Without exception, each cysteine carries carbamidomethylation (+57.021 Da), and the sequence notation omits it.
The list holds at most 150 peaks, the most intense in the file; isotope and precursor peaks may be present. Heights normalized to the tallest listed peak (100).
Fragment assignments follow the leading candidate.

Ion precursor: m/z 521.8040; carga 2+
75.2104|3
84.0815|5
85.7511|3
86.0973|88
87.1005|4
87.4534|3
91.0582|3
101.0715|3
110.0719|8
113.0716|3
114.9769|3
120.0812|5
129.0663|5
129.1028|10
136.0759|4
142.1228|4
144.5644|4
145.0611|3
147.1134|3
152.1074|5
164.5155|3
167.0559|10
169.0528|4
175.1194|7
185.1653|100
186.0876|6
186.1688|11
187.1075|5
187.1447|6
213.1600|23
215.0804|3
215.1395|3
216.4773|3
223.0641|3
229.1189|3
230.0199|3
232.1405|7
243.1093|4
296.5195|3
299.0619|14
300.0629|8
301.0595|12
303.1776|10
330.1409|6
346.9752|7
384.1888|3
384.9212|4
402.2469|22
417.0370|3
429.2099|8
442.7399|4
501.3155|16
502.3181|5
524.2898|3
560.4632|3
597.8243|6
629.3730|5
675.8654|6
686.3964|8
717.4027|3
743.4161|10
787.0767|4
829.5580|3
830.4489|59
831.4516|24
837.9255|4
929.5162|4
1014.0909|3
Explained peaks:
imm. L/I: 86.0973
imm. L/I M+1: 87.1005
imm. Q: 101.0715
int(AG): 129.0663
int(SG): 145.0611
y1: 175.1194
a2: 185.1653
int(GQ): 186.0876
a2 M+1: 186.1688
int(VS): 187.1075
b2: 213.1600
y2: 232.1405
int(GGQ): 243.1093
y3: 303.1776
int(SGGQ): 330.1409
y4: 402.2469
y5: 501.3155
y5 M+1: 502.3181
y6: 629.3730
y7: 686.3964
y8: 743.4161
y9: 830.4489
y9 M+1: 831.4516
y10: 929.5162
Ranked matches: {"LVSGGQVVAGR": "99%"}
Elemental formula: C44H79N15O14
Monoisotopic mass: 1041.5931 Da
Precursor error: +0.3 ppm
Cleavages seen: 10 of 10
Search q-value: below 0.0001
From protein: Adipocyte plasma membrane-associated protein (apmap, A0A8C4H7L1)
Position in protein: 184-194
Precursor neutral mass: 1041.593 Da

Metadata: The sample was prepared from Dicentrarchus labrax. Sample details: material: liver; time: 85 days of feeding. Protein cleavage by trypsin. MS used: Q Exactive.